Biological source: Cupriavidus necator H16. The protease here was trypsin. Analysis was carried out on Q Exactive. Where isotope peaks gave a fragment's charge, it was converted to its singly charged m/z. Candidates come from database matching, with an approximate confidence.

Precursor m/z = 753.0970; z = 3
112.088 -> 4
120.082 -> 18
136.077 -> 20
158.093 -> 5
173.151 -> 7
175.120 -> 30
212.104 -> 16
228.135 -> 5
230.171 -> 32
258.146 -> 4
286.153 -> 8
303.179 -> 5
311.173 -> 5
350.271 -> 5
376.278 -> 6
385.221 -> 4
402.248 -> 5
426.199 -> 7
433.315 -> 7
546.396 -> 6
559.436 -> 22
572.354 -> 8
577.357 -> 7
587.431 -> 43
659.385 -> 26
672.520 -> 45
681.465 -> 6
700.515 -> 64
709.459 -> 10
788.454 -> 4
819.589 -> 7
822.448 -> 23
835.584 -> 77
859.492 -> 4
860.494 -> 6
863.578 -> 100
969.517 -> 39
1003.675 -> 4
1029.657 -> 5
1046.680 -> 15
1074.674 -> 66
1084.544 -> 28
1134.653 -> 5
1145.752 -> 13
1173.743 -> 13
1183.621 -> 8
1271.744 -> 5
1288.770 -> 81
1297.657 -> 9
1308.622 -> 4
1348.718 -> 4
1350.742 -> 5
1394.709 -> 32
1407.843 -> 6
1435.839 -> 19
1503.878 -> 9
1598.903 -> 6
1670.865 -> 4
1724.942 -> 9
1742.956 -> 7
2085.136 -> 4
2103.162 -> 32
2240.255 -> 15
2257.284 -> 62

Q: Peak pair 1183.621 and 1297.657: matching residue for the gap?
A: Taking the difference yields 114.036, in agreement with asparagine (N), residue mass 114.043.

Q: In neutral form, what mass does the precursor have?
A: Take the m/z, subtract 1.00728, multiply what remains by 3, and you get 2256.269 Da.

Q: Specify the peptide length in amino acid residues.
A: A total of 15 residues.

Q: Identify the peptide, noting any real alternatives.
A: [+229.1629]-K[+229.1629]LYPNVDFYSGIVQR (0.99)

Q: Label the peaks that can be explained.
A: 112.088 Imm-R-NH3, 120.082 Imm-F, 136.077 Imm-Y, 158.093 y1-NH3, 175.120 y1, 212.104 int PN, 228.135 int VQ, 230.171 whole tag, 258.146 int SGI, 286.153 y2-NH3, 303.179 y2, 311.173 int PNV, 385.221 y3-NH3, 402.248 y3, 426.199 int PNVD, 559.436 a1, 572.354 y5, 587.431 b1, 659.385 y6, 672.520 a2, 700.515 b2, 822.448 y7, 835.584 a3, 863.578 b3, 969.517 y8, 1046.680 a5, 1074.674 b5, 1084.544 y9, 1145.752 a6, 1173.743 b6, 1183.621 y10, 1271.744 b7-NH3, 1288.770 b7, 1297.657 y11, 1394.709 y12, 1407.843 a8, 1435.839 b8, 1598.903 b9, 1670.865 y14, 1724.942 b11-H2O, 1742.956 b11, 2257.284 p